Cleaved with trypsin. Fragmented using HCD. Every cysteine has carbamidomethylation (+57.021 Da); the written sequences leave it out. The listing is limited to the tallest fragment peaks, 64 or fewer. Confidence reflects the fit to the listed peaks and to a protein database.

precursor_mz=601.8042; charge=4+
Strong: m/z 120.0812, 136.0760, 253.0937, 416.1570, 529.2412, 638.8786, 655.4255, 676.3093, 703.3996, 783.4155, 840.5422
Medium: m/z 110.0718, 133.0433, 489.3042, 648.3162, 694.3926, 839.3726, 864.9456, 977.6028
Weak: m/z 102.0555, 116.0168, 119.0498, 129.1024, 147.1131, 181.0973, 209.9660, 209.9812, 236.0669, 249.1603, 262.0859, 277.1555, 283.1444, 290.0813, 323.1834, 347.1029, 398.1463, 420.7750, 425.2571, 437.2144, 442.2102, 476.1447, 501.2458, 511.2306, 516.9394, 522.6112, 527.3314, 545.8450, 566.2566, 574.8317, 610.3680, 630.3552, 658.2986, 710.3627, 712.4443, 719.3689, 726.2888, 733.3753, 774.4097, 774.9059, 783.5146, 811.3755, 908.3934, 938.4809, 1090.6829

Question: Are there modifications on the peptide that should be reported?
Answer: None to report.

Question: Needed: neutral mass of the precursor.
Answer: Taking the proton mass 1.00728 off the m/z and then multiplying by 4 gives 2403.188 Da.

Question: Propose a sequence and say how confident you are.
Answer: DHYIFYCEGELHGKPVRGVK [99%]

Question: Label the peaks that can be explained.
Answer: 102.0555 immonium E, 110.0718 immonium H, 120.0812 immonium F, 129.1024 y1-18, 133.0433 immonium C(cam), 136.0760 immonium Y, 147.1131 y1, 249.1603 int(YI-28), 253.0937 b2, 262.0859 int(CE-28), 277.1555 int(YI), 290.0813 int(CE), 323.1834 int(HGK), 347.1029 int(CEG), 398.1463 b3-18, 416.1570 b3, 420.7750 y8(2+), 437.2144 int(GELH), 476.1447 int(CEGE), 489.3042 y9(2+), 501.2458 a4, 511.2306 b4-18, 522.6112 y14(3+), 529.2412 b4, 545.8450 y10(2+), 610.3680 y11(2+), 638.8786 y12(2+), 648.3162 a5, 655.4255 y6, 658.2986 b5-18, 676.3093 b5, 694.3926 y13-18(2+), 703.3996 y13(2+), 774.4097 y14-18(2+), 774.9059 y14-17(2+), 783.4155 y14(2+), 783.5146 y7, 811.3755 a6, 839.3726 b6, 840.5422 y8, 864.9456 y15(2+), 938.4809 y16(2+), 977.6028 y9, 1090.6829 y10

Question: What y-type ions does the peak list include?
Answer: y1, y6, y7, y8, y9, y10, y11, y12, y13, y14, y15 and y16.

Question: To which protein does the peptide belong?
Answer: Lipocalin-1 (LCN1, P31025), residues 113 to 132.

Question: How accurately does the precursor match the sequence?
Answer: Error +3.5 ppm vs. calculated m/z 601.8021.